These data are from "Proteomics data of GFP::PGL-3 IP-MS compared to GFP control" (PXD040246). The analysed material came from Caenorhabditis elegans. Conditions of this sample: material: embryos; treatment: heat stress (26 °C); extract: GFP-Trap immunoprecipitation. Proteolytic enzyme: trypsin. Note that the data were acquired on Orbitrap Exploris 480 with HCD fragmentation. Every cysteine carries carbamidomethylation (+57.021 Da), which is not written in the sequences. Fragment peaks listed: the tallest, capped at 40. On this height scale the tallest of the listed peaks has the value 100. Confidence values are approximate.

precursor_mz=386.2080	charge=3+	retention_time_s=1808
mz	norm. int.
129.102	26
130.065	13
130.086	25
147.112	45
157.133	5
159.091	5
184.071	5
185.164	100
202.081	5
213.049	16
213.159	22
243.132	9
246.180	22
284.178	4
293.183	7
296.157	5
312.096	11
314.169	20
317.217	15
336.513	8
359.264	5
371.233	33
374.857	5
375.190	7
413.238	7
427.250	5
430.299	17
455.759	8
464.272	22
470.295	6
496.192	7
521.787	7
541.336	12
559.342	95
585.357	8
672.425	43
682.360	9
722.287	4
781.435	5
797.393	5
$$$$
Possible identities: {"NDWRPELVK": "secure, 99%"}
Mods: none
Chemical formula: C52H81N15O15
Precursor mass error: -1.3 ppm
Intensity explained: 36%
Cleavages seen: 7 of 8
Order taken from the database: P5-E6
Identified fragments: 129.102: y1-H2O, 130.086: y1-NH3, 147.112: y1, 159.091: Imm-W, 202.081: a2, 213.049: b2-NH3, 246.180: y2, 284.178: y5-H2O^2+, 293.183: y5^2+, 359.264: y3, 371.233: y6^2+, 455.759: y7-NH3^2+, 464.272: y7^2+, 470.295: y4-H2O, 521.787: y8^2+, 585.357: y5